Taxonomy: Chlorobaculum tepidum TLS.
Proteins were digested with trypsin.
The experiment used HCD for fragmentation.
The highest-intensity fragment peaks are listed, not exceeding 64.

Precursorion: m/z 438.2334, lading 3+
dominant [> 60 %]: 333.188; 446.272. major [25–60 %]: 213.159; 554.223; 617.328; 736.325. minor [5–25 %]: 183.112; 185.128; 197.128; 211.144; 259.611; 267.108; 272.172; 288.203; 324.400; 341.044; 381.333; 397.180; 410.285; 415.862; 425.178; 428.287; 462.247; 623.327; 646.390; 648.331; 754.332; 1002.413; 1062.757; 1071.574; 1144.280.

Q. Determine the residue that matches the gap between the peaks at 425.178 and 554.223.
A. The two peaks differ by 129.045; this matches glutamate (E), residue mass 129.043.

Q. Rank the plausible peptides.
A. SAEHEISIISAR
Estimated confidence: 0.99

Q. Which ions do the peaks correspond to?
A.
* 333.188 = y3
* 446.272 = y4
* 646.390 = y6
* 425.178 = b4
* 554.223 = b5
* 754.332 = b7
* 736.325 = b7-H2O
* 397.180 = a4
* 267.108 = int. EH

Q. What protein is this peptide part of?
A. D-alanine--D-alanine ligase (ddl, Q8KCR8), residues 14 to 25.

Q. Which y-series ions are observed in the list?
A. y3, y4 and y6.